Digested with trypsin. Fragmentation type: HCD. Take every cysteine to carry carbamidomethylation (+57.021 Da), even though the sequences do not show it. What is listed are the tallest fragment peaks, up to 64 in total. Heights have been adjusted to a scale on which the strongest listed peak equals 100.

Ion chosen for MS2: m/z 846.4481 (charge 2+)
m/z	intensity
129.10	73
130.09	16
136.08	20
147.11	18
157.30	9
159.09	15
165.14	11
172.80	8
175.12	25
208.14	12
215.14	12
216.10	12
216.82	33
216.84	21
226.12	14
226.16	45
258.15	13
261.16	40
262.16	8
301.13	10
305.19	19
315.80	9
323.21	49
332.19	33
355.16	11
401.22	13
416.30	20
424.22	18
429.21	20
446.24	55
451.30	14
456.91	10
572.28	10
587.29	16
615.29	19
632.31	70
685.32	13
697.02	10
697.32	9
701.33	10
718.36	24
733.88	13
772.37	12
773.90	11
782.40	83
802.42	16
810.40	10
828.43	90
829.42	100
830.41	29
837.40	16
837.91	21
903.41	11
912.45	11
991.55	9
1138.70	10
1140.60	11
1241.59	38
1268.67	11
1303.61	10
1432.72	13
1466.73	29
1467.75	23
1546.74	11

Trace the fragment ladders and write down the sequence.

The precursor at m/z 846.4481 with charge 2+ has a neutral mass of 1690.882 Da.

y series, read from the C-terminus, beginning at water plus a proton (19.018):
y1 147.11: +128.09 = K
y2 261.16: +114.05 = N
y3 424.22: +163.06 = Y
y4 587.29: +163.07 = Y
y5 701.33: +114.04 = N
y6 772.37: +71.04 = A
y7 903.41: +131.04 = M
y? 1241.59: +338.18 = an unread stretch
y? 1466.73: +225.14 = maybe K + P; order not shown
Step from the last y ion to MH+: 225.16 = maybe K + P; order not shown

b series read N-terminus first; origin at a proton (1.007):
b2 226.16: +225.15 = maybe K + P; order not shown
b3 323.21: +97.05 = P
b4 451.30: +128.09 = K
b? 1268.67: +817.37 = an unread stretch
Going from the last b ion to the whole peptide (MH+ minus water): 405.21 = an unread stretch

So far the sequence reads [225.15 Da]PK[338.18 Da]MANYYNK, with masses in place of the unread parts.

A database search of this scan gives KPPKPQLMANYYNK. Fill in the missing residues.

- KP: calculated 225.148, observed 225.15
- PQL: calculated 338.195, observed 338.18
The peptide's calculated mass is 1690.886 Da.

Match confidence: 0.99
Fragment matches:
m/z 129.10: y1-18
m/z 130.09: y1-17
m/z 136.08: Y immonium
m/z 147.11: y1
m/z 208.14: b2-18
m/z 226.16: b2
m/z 261.16: y2
m/z 305.19: b3-18
m/z 323.21: b3
m/z 424.22: y3
m/z 451.30: b4
m/z 587.29: y4
m/z 701.33: y5
m/z 733.88: y12^2
m/z 772.37: y6
m/z 773.90: y13-17^2
m/z 782.40: y13^2
m/z 903.41: y7
m/z 1241.59: y10
m/z 1268.67: b11
m/z 1466.73: y12
m/z 1546.74: y13-17